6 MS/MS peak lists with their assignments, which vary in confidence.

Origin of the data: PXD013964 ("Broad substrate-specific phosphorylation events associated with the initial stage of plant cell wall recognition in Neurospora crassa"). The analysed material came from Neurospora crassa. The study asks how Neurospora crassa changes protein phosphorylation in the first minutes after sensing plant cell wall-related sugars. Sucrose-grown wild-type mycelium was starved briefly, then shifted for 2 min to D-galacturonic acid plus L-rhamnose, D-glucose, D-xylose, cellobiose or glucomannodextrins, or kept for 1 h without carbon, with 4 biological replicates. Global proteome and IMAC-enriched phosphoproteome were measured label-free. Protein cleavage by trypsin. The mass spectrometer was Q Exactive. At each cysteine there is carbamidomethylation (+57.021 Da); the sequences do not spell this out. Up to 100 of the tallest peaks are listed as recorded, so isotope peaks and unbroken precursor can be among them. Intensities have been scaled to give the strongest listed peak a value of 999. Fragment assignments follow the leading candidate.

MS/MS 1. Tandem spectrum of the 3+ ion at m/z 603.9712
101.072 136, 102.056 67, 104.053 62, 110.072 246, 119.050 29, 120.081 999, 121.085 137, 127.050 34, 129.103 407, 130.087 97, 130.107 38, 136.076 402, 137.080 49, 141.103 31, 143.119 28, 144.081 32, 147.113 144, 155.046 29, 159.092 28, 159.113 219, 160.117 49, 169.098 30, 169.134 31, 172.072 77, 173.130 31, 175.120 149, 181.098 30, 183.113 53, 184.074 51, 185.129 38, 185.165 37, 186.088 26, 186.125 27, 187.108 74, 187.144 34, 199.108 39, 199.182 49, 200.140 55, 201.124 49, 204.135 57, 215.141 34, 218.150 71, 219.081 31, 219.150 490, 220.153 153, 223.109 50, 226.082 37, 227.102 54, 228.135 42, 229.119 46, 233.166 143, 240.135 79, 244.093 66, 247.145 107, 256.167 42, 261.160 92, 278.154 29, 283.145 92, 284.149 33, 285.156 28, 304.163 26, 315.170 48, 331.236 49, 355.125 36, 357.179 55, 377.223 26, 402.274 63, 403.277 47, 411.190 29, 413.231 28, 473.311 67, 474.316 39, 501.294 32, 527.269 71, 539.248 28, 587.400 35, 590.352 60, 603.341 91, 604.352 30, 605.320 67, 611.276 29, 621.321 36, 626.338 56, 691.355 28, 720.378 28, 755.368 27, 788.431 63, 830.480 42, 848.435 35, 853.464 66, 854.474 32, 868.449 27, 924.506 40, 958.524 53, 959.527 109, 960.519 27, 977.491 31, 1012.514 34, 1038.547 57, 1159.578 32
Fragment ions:
  175.120 y1
  413.231 y3
  527.269 y4
  626.338 y5
  853.464 y7
  924.506 y8
  1038.547 y9
  172.072 b2
  285.156 b3
  155.046 b2-NH3
  101.072 imm Q
  104.053 imm M
  110.072 imm H
  854.474 y7 M+1
Best hit: GNLQDMINANLVNHTR, 90%
Modifications: none
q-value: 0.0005
Protein match: non-specific serine/threonine protein kinase (stk-9, Q7S1L5)

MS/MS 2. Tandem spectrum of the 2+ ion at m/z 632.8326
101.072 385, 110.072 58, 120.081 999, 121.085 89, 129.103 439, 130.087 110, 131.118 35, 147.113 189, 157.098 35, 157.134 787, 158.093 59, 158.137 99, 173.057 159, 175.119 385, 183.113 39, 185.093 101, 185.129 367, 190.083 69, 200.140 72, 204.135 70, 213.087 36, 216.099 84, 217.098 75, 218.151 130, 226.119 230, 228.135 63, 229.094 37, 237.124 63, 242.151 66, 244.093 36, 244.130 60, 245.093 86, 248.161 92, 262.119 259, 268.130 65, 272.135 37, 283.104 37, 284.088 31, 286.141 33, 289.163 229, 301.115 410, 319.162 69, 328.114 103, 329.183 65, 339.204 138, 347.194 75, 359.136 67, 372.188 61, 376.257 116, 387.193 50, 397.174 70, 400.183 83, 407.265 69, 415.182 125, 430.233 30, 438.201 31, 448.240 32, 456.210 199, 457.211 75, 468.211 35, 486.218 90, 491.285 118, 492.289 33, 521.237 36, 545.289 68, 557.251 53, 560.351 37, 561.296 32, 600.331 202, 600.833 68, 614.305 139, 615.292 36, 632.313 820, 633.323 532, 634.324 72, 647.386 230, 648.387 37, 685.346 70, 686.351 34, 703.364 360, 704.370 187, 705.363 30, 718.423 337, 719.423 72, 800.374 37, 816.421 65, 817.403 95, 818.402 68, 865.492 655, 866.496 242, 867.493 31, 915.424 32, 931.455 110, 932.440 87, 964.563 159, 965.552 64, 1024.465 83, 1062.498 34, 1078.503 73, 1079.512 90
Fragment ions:
  175.119 y1
  560.351 y5
  647.386 y6
  718.423 y7
  865.492 y8
  964.563 y9
  173.057 b2
  301.115 b3
  400.183 b4
  158.093 y1-NH3
  283.104 b3-H2O
  284.088 b3-NH3
  372.188 a4
  101.072 imm Q
  120.081 imm F
  121.085 imm F M+1
  648.387 y6 M+1
  719.423 y7 M+1
  866.496 y8 M+1
  867.493 y8 M+2
Best hit: GDQVFASSAVKR, 99%
Modifications: none
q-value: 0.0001
Protein match: Plasma membrane ATPase (pma-1, P07038)

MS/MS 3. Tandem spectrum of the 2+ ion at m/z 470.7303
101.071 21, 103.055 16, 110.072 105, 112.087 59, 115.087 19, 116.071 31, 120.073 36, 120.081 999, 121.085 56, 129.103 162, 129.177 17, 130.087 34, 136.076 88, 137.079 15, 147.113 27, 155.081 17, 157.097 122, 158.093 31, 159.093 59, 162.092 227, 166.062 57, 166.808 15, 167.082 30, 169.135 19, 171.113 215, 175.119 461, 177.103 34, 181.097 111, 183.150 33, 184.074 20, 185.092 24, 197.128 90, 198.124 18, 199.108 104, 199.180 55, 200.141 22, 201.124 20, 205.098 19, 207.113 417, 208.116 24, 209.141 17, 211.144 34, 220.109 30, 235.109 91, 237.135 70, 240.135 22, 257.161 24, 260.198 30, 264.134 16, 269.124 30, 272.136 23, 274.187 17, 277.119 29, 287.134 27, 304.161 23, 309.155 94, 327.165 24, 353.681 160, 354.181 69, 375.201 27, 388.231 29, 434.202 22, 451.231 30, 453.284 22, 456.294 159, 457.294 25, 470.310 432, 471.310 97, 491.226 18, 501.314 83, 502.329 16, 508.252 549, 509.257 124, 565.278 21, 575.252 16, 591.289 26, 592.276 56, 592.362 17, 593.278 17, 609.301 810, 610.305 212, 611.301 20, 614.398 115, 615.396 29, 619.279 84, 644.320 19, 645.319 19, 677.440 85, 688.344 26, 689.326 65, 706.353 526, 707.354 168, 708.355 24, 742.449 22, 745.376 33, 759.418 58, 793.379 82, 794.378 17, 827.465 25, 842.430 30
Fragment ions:
  175.119 y1
  304.161 y2
  451.231 y3
  508.252 y4
  609.301 y5
  706.353 y6
  353.681 y6²⁺
  793.379 y7
  235.109 b2
  158.093 y1-NH3
  287.134 y2-NH3
  434.202 y3-NH3
  491.226 y4-NH3
  591.289 y5-H2O
  592.276 y5-NH3
  688.344 y6-H2O
  689.326 y6-NH3
  207.113 a2
  157.097 internal SP-CO
  167.082 internal SP-H2O
  171.113 internal PT-CO
  177.103 internal GF-CO
  181.097 internal PT-H2O
  185.092 internal SP
  199.108 internal PT
  205.098 internal GF
  277.119 internal FE
  112.087 imm R-NH3
  120.081 imm F
  121.085 imm F M+1
  208.116 a2 M+1
  354.181 y6²⁺ M+1
  509.257 y4 M+1
  593.278 y5-NH3 M+1
  610.305 y5 M+1
  707.354 y6 M+1
  708.355 y6 M+2
  794.378 y7 M+1
Best hit: FSPTGFER, 99%
Modifications: none
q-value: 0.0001
Protein match: Acetyl-CoA hydrolase (acu-8, P15937)

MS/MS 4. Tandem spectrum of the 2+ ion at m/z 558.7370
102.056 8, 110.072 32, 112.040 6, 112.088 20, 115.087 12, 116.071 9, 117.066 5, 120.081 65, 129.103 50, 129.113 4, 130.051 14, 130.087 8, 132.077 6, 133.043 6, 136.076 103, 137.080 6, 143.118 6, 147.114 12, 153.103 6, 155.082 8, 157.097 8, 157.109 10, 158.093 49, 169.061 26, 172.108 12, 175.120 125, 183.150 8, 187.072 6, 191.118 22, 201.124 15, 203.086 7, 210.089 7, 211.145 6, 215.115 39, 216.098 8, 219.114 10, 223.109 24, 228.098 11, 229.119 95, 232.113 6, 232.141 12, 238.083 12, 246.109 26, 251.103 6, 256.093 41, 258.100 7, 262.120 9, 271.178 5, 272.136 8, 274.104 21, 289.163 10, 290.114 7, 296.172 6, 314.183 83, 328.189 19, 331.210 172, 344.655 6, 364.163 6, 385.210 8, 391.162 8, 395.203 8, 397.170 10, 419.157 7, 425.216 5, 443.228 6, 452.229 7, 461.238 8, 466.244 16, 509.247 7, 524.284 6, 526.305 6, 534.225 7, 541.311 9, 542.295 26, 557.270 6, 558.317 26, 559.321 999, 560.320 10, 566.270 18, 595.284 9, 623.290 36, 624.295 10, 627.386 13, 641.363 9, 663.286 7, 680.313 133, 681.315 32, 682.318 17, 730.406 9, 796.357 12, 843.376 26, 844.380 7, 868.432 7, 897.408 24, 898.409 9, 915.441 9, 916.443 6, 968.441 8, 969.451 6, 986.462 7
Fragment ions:
  175.120 y1
  232.141 y2
  289.163 y3
  452.229 y4
  509.247 y5
  566.270 y6
  623.290 y7
  680.313 y8
  843.376 y9
  130.051 b1
  187.072 b2
  274.104 b3
  157.109 y1-H2O
  158.093 y1-NH3
  215.115 y2-NH3
  272.136 y3-NH3
  663.286 y8-NH3
  169.061 b2-H2O
  256.093 b3-H2O
  419.157 b4-H2O
  102.056 a1
  246.109 a3
  112.088 imm R-NH3
  129.113 imm R
  136.076 imm Y
  137.080 imm Y M+1
  624.295 y7 M+1
  681.315 y8 M+1
  682.318 y8 M+2
  844.380 y9 M+1
Best hit: [Acetyl]-SGSYGGGGYGGR, 99%
Modifications: acetylation on the N-terminus
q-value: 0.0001
Protein match: ATP-dependent RNA helicase dbp2 (drh-1, Q7SBC6)

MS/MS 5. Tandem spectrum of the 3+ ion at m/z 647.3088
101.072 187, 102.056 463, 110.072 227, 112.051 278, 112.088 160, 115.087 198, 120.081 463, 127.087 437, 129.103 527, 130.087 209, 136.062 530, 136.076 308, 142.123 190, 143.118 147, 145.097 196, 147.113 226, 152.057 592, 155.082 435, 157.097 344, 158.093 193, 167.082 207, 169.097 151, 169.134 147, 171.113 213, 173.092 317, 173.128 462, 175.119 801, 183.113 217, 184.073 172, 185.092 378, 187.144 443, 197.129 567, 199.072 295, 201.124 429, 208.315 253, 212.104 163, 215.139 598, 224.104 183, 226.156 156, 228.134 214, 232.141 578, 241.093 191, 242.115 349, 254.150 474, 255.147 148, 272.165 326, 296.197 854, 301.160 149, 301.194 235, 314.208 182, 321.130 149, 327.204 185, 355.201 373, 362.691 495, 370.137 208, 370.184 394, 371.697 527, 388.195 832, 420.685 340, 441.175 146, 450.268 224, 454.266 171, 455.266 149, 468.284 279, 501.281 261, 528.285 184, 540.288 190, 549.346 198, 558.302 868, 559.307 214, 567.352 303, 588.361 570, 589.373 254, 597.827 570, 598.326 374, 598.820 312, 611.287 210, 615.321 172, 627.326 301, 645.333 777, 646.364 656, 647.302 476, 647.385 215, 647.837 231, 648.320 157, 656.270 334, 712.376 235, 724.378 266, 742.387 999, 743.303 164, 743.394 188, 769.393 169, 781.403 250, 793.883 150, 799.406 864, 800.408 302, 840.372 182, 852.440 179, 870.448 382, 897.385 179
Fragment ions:
  175.119 y1
  232.141 y2
  656.270 y6
  743.303 y7
  840.372 y8
  420.685 y8²⁺
  897.385 y9
  215.139 b2
  314.208 b3
  158.093 y1-NH3
  301.160 y3-H3PO4
  388.195 y4-H3PO4
  501.281 y5-H3PO4
  558.302 y6-H3PO4
  645.333 y7-H3PO4
  742.387 y8-H3PO4
  371.697 y8-H3PO4²⁺
  799.406 y9-H3PO4
  870.448 y10-H3PO4
  197.129 b2-H2O
  296.197 b3-H2O
  468.284 b5-H2O
  567.352 b6-H2O
  187.144 a2
  224.104 internal GPS-H2O
  242.115 internal GPS
  355.201 internal PSGL
  102.056 imm E
  112.088 imm R-NH3
  559.307 y6-H3PO4 M+1
  743.394 y8-H3PO4 M+1
  800.408 y9-H3PO4 M+1
Best hit: LTVATVGGGSEAGPSGLSS[Phospho]GR, 90%; or LTVATVGGGSEAGPSGLS[Phospho]SGR, 10%
Modifications: phosphorylation on S19
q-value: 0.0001
Protein match: Glycosyltransferase family 4 protein (NCU05132, Q1K5A5)

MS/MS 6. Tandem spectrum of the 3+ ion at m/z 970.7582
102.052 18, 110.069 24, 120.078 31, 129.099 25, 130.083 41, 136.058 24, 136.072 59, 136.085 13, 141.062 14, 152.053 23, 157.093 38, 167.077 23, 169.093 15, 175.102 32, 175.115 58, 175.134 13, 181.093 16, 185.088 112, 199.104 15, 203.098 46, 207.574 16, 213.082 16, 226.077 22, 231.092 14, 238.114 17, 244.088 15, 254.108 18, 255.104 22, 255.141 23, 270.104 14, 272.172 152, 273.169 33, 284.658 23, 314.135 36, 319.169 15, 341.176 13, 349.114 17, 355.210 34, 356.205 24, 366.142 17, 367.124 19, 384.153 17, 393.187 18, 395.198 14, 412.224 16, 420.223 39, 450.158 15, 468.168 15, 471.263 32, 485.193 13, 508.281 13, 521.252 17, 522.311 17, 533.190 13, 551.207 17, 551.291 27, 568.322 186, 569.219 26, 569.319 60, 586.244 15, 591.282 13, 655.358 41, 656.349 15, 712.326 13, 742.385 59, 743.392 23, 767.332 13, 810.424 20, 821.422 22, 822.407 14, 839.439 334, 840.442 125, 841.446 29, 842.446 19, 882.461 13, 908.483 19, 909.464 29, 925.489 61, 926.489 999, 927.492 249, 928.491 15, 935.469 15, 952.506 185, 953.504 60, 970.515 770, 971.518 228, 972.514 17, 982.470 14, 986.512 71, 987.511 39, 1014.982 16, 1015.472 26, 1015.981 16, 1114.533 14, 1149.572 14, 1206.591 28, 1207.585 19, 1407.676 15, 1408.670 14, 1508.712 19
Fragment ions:
  471.263 y4
  568.322 y5
  655.358 y6
  742.385 y7
  839.439 y8
  420.223 y8²⁺
  986.512 y9
  1149.572 y10
  1206.591 y11
  1407.676 y13
  1508.712 y14
  1014.982 y19²⁺
  356.205 y3-H2O
  551.291 y5-NH3
  821.422 y8-H2O
  822.407 y8-NH3
  314.135 b3-H2O
  586.244 b6-H3PO4
  393.187 internal PSAH
  743.392 y7 M+1
  840.442 y8 M+1
  841.446 y8 M+2
  842.446 y8 M+3
  987.511 y9 M+1
  1207.585 y11 M+1
  1408.670 y13 M+1
Best hit: TTENGT[Phospho]PTPSAHQTSNGYFPSSPPAQR, 50%; or TTENGTPT[Phospho]PSAHQTSNGYFPSSPPAQR, 30%